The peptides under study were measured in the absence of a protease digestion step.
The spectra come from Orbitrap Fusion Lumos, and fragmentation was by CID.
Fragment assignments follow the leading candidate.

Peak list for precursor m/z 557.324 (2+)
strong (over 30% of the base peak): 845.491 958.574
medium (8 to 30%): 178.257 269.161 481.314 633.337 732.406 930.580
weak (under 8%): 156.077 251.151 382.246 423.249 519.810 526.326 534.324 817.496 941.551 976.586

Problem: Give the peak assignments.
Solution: 958.574 b8+ | 845.491 b7+ | 633.337 b5+ | 481.314 y4+ | 732.406 b6+ | 930.580 a8+ | 269.161 y2+ | 251.151 y2-H2O+ | 817.496 a7+ | 382.246 y3+ | 941.551 b8-NH3+ | 156.077 y1+ | 423.249 b7++

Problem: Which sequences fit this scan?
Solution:
1) RLFTDVLLH (high)

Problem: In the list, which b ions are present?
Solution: b5, b6, b7 and b8.